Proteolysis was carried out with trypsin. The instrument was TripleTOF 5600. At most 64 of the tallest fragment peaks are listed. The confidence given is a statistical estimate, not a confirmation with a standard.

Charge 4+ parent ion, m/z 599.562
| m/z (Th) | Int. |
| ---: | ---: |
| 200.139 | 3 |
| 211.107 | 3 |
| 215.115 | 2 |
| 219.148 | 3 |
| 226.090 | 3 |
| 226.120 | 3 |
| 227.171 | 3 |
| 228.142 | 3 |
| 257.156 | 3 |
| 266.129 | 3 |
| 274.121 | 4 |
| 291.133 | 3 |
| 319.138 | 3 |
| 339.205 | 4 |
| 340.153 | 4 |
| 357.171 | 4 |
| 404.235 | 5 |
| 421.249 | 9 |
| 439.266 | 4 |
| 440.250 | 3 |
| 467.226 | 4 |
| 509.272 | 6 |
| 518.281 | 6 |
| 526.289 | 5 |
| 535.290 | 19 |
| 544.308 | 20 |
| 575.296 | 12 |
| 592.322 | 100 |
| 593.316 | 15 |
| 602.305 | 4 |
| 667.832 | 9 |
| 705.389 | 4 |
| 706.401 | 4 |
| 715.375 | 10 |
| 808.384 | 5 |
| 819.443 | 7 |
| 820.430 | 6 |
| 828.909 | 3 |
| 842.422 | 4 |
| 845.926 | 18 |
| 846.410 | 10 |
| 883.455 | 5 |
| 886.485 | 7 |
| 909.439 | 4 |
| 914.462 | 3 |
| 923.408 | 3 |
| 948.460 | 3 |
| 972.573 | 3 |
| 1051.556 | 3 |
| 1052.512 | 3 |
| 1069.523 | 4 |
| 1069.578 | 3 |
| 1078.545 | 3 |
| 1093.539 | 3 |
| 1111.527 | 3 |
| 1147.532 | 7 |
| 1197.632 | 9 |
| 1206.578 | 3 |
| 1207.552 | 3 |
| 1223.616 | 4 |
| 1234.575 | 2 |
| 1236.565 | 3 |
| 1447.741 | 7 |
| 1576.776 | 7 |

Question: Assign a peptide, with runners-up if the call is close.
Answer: KINTSPQNWHQLENIGNFVR
Posterior probability: 0.99

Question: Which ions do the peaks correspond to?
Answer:
421.249 y3
535.290 y4
592.322 y5
705.389 y6
819.443 y7
544.308 b5
883.455 b8
1069.523 b9
1206.578 b10
667.832 b11^2
1447.741 b12
1576.776 b13
845.926 b14^2
257.156 y2-NH3
404.235 y3-NH3
518.281 y4-NH3
575.296 y5-NH3
339.205 b3-NH3
439.266 b4-H2O
440.250 b4-NH3
526.289 b5-H2O
1052.512 b9-NH3
715.375 b12-H2O^2
319.138 internal-GNF

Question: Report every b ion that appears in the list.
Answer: b5, b8, b9, b10, b11, b12, b13 and b14.

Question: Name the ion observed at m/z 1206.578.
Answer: m/z 1206.578 is b10: the first 10 residues (KINTSPQNWH), charge 1+.